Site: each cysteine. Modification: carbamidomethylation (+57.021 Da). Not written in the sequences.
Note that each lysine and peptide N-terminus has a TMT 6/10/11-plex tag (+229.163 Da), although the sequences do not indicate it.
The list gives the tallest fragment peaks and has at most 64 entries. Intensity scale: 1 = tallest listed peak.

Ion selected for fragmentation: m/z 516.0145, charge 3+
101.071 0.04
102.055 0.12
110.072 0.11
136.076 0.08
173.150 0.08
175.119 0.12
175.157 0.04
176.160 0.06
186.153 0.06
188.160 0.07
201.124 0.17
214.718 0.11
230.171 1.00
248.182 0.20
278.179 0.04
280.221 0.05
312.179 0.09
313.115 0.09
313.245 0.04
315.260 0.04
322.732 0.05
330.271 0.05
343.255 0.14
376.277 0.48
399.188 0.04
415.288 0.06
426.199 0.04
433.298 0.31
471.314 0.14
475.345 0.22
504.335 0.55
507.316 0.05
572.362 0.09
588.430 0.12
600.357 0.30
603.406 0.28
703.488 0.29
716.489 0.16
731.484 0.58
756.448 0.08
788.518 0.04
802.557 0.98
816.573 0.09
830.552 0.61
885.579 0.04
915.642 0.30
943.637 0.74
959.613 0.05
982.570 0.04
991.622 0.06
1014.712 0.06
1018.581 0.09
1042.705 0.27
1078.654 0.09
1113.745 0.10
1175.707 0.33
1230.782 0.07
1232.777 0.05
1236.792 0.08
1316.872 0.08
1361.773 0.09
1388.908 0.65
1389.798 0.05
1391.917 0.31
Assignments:
- whole tag, 230.171
- b2^2, 322.732
- y1, 376.277
- y2-H2O, 415.288
- y2, 433.298
- y3, 504.335
- y4, 603.406
- a3, 703.488
- y5, 716.489
- b3, 731.484
- a4, 802.557
- b4, 830.552
- a5, 915.642
- b5, 943.637
- y8, 959.613
- a6, 1014.712
- b6, 1042.705
- b7, 1113.745
Shortlist:
1. KGSVLVAGK (confidence 0.99)
Mods: only the fixed ones
Chemical formula: C62[13C]12H131N14[15N]3O17
Bond coverage: 8 of 8
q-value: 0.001
From protein: Translation initiation factor IF-2, mitochondrial (MTIF2, P46199)
Position in protein: 383-391
Taxon: Homo sapiens

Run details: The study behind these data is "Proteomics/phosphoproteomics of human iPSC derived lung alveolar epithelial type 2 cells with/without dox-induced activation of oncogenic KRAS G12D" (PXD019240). The biological source of the sample is Homo sapiens. Sample conditions: strain: iPSC line with NKX2-1 GFP and SFTPC tdTomato reporters; material: iPSC-derived alveolar epithelial type 2 cells; genotype: doxycycline-inducible KRAS G12D in AAVS1; extract: whole proteome; tmt mix: doxycycline vs vehicle. Proteolytic enzyme: trypsin. Instrument of acquisition: Q Exactive HF-X. Multiply charged fragments may be listed at their singly charged m/z, since the data were charge-deconvoluted.